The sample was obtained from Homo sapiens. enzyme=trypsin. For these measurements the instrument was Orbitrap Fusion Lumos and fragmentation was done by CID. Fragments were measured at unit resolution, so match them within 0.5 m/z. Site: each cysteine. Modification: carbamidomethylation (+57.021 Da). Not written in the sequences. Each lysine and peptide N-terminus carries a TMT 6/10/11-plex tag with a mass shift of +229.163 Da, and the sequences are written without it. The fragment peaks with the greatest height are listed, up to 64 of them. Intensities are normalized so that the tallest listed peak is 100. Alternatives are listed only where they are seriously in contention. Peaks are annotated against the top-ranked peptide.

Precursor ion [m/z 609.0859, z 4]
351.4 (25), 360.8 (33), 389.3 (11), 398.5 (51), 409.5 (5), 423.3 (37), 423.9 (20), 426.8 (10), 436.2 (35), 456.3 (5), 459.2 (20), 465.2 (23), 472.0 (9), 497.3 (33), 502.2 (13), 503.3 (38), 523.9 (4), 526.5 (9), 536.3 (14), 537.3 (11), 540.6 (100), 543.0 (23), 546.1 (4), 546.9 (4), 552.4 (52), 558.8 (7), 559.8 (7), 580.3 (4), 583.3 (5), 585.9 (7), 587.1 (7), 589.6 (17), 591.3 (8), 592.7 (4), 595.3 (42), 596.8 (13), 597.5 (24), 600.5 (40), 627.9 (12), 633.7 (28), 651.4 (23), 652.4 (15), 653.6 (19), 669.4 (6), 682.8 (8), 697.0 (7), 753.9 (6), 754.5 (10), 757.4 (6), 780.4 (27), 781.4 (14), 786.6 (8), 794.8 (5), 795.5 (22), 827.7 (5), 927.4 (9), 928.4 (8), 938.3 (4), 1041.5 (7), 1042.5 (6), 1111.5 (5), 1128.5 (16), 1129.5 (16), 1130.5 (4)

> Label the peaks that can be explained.
389.3 y3, 423.3 b3++, 465.2 b8+++, 472.0 b4++, 503.3 b9+++, 536.3 y4, 540.6 b5++, 552.4 b10+++, 595.3 b11+++, 596.8 b6++, 633.7 b12+++, 651.4 y5, 653.6 b7++, 697.0 b8++, 780.4 y6, 781.4 y6 iso1, 927.4 y7, 1041.5 y8, 1111.5 y9-NH3, 1128.5 y9

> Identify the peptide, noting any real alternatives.
KEEPHLLSNFEDFLTR
ID confidence: secure, 99%
Also possible: none close

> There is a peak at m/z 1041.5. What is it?
What appears at m/z 1041.5 is y8, namely the last 8 residues (NFEDFLTR), charge 1+.

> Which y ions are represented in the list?
y3, y4, y5, y6, y7, y8 and y9.

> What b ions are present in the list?
b3, b4, b5, b6, b7, b8, b9, b10, b11 and b12.